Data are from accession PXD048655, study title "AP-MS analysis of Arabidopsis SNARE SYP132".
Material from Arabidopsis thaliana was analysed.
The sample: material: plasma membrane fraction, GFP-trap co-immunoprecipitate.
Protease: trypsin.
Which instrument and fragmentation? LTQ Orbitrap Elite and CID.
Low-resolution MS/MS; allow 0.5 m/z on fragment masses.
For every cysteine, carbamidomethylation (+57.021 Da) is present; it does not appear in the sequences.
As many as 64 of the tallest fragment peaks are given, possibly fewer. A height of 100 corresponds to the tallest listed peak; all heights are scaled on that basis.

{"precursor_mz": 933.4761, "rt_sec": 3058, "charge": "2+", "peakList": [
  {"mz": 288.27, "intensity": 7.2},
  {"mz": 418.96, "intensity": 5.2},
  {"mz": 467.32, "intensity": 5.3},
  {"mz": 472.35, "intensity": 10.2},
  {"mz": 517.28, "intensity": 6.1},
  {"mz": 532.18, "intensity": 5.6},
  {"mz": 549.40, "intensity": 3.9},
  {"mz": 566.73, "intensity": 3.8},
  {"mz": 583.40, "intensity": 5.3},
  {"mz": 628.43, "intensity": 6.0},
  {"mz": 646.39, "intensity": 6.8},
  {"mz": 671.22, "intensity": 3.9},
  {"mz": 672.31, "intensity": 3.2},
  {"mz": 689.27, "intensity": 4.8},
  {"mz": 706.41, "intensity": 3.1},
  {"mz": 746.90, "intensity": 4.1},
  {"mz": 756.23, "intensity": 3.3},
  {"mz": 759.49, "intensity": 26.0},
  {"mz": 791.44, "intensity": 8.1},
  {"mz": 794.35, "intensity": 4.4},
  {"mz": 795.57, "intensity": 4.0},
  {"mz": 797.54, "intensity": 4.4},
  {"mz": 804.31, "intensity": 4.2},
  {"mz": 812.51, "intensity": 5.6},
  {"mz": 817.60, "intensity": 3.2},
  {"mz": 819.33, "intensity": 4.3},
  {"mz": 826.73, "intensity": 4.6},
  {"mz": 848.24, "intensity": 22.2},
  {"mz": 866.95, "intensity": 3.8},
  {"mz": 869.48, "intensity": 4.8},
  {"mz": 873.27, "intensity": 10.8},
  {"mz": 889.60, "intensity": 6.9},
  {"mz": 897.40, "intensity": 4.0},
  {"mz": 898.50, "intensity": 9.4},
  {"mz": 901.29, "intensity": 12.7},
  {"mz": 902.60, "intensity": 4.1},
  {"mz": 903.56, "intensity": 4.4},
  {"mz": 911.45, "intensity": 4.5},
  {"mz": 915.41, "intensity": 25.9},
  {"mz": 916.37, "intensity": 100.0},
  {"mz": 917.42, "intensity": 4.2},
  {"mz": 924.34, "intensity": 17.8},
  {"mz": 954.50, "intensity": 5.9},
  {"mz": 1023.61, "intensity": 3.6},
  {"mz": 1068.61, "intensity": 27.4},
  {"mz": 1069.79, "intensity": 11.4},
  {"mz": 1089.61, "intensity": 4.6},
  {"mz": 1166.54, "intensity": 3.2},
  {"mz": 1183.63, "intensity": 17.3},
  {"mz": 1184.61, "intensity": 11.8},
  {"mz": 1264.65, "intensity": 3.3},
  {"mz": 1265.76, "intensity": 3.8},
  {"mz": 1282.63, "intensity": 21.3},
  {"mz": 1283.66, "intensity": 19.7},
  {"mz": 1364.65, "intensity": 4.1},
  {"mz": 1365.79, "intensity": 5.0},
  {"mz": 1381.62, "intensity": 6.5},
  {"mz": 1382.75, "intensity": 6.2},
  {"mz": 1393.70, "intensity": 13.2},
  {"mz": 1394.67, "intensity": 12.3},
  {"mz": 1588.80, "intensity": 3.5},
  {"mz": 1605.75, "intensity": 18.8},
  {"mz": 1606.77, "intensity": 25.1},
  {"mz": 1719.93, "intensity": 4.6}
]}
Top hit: AVANQVVDNYYRPDLK picked at isotope +1
How sure: strong
Mods: none
Monoisotopic mass: 1863.9479 Da
Intensity explained: 47%
Organism: Arabidopsis thaliana
Peak labels:
1068.61  y8
1606.77  y13-NH3
848.24  y14²⁺
1282.63  y10
1283.66  y10+i
1605.75  b14
1183.63  y9
1393.70  b12
1394.67  b12+i
1184.61  y9+i
1069.79  y8+i
472.35  y4
791.44  y6
1381.62  y11
1382.75  y11+i
628.43  y5
954.50  y7
812.51  y13²⁺
467.32  b5-NH3
583.40  b6
1365.79  a12
911.45  b9
797.54  b8
1364.65  y11-NH3
897.40  y15²⁺
1588.80  b14-NH3
1264.65  y10-H2O
1166.54  y9-NH3